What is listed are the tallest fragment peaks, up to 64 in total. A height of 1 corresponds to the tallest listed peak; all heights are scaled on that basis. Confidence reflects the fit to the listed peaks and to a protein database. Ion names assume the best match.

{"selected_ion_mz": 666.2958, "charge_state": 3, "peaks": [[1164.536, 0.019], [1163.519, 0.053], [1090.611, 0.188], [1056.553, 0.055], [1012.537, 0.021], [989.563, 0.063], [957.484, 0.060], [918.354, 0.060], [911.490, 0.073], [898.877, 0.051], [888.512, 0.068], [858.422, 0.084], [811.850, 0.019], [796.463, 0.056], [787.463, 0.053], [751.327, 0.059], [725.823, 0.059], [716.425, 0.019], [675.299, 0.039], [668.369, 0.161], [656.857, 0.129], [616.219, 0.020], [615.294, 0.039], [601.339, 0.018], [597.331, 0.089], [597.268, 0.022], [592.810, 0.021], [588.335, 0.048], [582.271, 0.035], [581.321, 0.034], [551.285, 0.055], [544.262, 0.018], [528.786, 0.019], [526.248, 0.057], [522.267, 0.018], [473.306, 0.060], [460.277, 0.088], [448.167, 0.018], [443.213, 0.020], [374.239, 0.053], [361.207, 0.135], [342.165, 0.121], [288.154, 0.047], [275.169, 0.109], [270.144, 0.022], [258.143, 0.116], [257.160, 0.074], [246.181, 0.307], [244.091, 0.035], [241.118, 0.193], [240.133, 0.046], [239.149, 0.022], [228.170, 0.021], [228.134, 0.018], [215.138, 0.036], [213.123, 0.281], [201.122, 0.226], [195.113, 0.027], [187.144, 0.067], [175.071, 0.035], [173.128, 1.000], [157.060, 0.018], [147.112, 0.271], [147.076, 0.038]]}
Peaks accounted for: y(1) 147.112; y(2) 246.181; y(3) 361.207; y(4) 460.277; y(5) 597.331; y(6) 668.369; y(7) 796.463; y(8) 911.490; y(9) 1012.537; y(10) 1163.519; y(10)²⁺ 582.271; y(12)²⁺ 675.299; y(13)²⁺ 725.823; y(15)²⁺ 811.850; y(17)²⁺ 898.877; b(2) 201.122; b(3) 288.154; y(2)-H2O 228.170; b(3)-H2O 270.144; a(2) 173.128; SS-CO internal 147.076; SS-H2O internal 157.060; SS internal 175.071
Leading candidate: SLSSGDTGEC(+47.98)TDKAHVDVK
Certainty: good, 90%
PTMs: trioxidation on C10
Molecular formula: C78H129N23O36S
Calculated monoisotopic mass: 1995.8691 Da
Precursor error: -1.8 ppm
Matched intensity: 53%
Bond coverage: 15 of 18
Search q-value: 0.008
Observed mass: 1995.866 Da
Order not fixed by the main ion series: S1-L2, G5-D6, G8-E9

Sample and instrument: The digest was prepared with trypsin.